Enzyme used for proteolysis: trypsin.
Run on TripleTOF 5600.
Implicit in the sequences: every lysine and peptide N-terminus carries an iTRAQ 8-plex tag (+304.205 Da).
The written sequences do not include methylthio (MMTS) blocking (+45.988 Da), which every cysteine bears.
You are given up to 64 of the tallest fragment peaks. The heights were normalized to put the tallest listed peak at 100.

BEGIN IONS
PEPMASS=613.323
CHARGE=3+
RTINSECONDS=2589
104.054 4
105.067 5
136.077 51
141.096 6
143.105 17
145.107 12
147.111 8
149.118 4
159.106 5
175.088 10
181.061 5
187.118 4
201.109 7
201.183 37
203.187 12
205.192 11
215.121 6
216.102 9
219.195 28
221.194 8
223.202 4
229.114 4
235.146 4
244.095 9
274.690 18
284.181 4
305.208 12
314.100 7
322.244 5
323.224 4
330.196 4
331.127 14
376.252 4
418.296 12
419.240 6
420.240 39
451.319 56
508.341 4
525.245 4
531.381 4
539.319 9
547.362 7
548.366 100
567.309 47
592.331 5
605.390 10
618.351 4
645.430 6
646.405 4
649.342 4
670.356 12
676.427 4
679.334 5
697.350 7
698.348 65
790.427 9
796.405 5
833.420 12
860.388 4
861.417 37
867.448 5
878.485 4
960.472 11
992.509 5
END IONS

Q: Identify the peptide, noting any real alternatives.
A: DFMYVSQDPK
Estimated probability: 99%
Could also be: none found

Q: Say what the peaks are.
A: 451.319 y1, 548.366 y2, 274.690 y2^2, 878.485 y5, 420.240 b1, 567.309 b2, 698.348 b3, 861.417 b4, 960.472 b5, 539.319 a2, 670.356 a3, 833.420 a4, 244.095 internal QD, 331.127 internal SQD, 104.054 immonium M, 136.077 immonium Y

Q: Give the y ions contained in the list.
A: y1, y2 and y5.

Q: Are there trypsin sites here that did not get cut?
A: No site was missed.

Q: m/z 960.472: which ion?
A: The ion b5 accounts for m/z 960.472: the first 5 residues (DFMYV), charge 1+.